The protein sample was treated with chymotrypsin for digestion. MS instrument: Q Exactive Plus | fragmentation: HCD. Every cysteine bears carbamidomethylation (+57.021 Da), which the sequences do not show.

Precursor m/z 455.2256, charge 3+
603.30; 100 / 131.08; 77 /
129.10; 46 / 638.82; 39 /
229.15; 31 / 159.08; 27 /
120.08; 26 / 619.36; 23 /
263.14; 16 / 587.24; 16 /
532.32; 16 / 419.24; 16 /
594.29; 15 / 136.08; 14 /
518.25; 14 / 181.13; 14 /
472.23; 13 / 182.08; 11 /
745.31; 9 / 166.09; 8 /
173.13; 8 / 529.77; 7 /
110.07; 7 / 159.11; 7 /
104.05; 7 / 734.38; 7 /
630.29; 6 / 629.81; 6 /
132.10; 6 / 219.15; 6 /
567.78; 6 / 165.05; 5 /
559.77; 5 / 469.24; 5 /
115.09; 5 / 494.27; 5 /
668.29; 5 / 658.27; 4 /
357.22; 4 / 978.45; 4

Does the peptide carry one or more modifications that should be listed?
Nope.

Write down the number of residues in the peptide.
The peptide has 12 residues.

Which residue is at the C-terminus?
Phenylalanine, symbol F.

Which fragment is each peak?
y1 +F	166.09
y2 +P	263.14
y3 +R	419.24
y4 +I	532.32
y5 +S	619.36
y6 +D	734.38
y8 +ED	978.45
y9++ +R	567.78
y10++ +A	603.30
y11++ +A	638.82
b2 +SA	159.08
b7	745.31
y10-H2O++	594.29
y11-H2O++	629.81
a2	131.08
SIR internal	357.22
imm(F)	120.08

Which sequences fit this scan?
1. SAAREDDSIRPF, firm

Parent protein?
Epoxide hydrolase 1 (EPHX1, P07099), residues 40 to 51.

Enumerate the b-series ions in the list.
b2 and b7.

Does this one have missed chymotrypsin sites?
No site was missed.